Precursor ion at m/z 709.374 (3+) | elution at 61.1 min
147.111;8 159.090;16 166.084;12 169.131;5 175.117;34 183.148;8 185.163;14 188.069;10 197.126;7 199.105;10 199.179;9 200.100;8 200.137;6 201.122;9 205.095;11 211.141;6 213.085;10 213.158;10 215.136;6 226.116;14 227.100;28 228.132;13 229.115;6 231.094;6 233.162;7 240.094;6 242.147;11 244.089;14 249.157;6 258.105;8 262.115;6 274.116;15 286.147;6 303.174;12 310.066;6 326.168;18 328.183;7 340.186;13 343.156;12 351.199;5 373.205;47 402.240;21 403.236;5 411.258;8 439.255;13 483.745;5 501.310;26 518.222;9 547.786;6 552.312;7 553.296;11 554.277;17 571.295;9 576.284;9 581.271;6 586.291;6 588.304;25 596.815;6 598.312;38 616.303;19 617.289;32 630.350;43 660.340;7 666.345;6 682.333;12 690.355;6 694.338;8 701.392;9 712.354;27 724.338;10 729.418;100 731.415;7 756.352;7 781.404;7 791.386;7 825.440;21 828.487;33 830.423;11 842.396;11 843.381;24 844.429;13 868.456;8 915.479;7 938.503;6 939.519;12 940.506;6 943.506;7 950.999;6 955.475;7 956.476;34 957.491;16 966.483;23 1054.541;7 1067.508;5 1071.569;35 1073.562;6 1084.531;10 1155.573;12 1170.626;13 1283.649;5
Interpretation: VM[Oxidation]GQ[Deamidated]ALPELVDQVVEVVQR
Confidence: high, 90%
Molecular formula: C92H156N24O31S | Share of listed intensity explained: 38% | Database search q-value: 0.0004 | Stretches of unproven order: V1-M2, G3-L6, P7-E8, D11-Q12
Annotated peaks:
| m/z | ion |
|---|---|
| 729.418 | y6 |
| 630.350 | y5 |
| 1071.569 | y9 |
| 956.476 | b9 |
| 175.117 | y1 |
| 828.487 | y7 |
| 617.289 | b6 |
| 501.310 | y4 |
| 843.381 | b8 |
| 402.240 | y3 |
| 554.277 | int. PELVD |
| 1170.626 | y10 |
| 939.519 | y8-NH3 |
| 682.333 | int. PELVDQ |
| 303.174 | y2 |
| 343.156 | int. VDQ |
| 553.296 | b6-CH4SO |
| 258.105 | int. GQ[Deamidated]A |
| 1054.541 | y9-NH3 |
| 328.183 | int. LVD |
| 286.147 | y2-NH3 |
| 940.506 | y17^2 |

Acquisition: Protein cleavage by trypsin. Fragmentation = HCD.